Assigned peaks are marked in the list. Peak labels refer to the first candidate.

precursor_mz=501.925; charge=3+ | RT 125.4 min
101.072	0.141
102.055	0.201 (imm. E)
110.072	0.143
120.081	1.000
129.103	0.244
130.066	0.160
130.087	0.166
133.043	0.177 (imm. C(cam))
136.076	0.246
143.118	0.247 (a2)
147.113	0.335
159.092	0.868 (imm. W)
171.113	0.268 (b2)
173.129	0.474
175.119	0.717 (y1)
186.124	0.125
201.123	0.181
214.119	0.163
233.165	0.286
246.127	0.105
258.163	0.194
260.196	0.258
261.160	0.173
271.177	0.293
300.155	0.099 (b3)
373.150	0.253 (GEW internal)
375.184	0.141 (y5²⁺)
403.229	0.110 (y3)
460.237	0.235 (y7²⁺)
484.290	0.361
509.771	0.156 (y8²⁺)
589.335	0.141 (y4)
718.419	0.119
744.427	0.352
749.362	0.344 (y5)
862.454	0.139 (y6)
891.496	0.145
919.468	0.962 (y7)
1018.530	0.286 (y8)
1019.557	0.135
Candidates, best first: {"LGEWVGLC(+57.02)K(+58.01)IDR": 0.75, "none of these": 0.25}
Observed mass: 1502.753 Da

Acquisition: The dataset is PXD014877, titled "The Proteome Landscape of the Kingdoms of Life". Experimental condition: organism: Gallus gallus; fraction: high-pH fraction 7. Enzyme used for proteolysis: trypsin. Instrument = Q Exactive; fragmentation = HCD.